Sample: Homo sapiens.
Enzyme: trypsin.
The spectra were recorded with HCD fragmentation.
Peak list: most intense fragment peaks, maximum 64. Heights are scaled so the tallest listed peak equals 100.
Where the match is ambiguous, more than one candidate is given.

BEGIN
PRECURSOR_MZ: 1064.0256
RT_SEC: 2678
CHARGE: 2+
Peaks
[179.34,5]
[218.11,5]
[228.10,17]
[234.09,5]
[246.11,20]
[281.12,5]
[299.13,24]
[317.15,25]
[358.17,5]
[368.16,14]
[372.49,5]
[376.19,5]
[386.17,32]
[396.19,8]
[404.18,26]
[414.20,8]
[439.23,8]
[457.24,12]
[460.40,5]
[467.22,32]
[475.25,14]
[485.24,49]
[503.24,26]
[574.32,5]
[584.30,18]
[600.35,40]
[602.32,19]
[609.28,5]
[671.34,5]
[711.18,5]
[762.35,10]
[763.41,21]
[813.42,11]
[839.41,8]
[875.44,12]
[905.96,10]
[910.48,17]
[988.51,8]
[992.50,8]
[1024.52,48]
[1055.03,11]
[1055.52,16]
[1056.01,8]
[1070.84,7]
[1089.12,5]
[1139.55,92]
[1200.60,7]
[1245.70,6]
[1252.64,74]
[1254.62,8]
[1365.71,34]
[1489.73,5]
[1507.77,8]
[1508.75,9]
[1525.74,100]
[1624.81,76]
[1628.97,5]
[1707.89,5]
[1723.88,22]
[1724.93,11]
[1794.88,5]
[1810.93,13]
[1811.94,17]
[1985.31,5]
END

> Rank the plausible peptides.
* SGTASVVC(cam)LLN(deam)NFYPREAK, very high

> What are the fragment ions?
1525.74 = y(12) | 1139.55 = y(9) | 1624.81 = y(13) | 1252.64 = y(10) | 485.24 = b(6)-18 | 1024.52 = y(8) | 600.35 = y(5) | 1365.71 = y(11) | 386.17 = b(5)-18 | 404.18 = b(5) | 503.24 = b(6) | 317.15 = b(4) | 299.13 = b(4)-18 | 1723.88 = y(14) | 763.41 = y(6) | 246.11 = b(3) | 602.32 = b(7) | 584.30 = b(7)-18 | 228.10 = b(3)-18 | 1811.94 = y(15) isotope | 910.48 = y(7) | 1055.52 = p-17^2+ | 475.25 = a(6) | 1810.93 = y(15) | 875.44 = b(9) | 1055.03 = p-18^2+ | 905.96 = y(15)^2+ | 762.35 = b(8) | 988.51 = b(10) | 218.11 = a(3) | 376.19 = a(5)

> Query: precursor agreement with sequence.
From the calculated m/z, 1064.0306, an error of -4.7 ppm follows.